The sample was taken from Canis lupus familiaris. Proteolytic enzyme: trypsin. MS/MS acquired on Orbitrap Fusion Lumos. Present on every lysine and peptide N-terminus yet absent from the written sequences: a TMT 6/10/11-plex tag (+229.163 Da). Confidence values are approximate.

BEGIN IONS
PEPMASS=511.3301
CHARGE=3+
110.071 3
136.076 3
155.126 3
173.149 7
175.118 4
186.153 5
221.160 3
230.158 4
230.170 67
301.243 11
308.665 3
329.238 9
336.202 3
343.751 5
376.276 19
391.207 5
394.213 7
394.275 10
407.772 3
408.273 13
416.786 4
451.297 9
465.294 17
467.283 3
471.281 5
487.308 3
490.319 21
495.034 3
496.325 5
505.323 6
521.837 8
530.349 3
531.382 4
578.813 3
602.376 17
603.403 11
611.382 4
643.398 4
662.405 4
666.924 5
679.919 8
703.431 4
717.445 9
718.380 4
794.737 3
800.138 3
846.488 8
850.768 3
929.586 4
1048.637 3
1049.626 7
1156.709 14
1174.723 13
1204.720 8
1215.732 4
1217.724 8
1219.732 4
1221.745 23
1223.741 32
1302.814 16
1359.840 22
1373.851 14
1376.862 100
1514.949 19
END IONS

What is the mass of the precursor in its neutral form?
Using (m/z − 1.00728) × 3, the mass is 1530.968 Da.

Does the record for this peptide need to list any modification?
No, none to report.

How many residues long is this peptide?
Residues: 7.

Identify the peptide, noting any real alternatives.
VKENLNK
Confidence in the match: almost certain

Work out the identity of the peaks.
230.170 (cleaved tag), 301.243 (a1), 329.238 (b1), 343.751 (b2^2), 376.276 (y1), 408.273 (b3^2), 465.294 (b4^2), 490.319 (y2), 505.323 (p-H2O^3), 521.837 (b5^2), 602.376 (y6^2), 603.403 (y3), 717.445 (y4), 846.488 (y5), 929.586 (b4), 1156.709 (b6)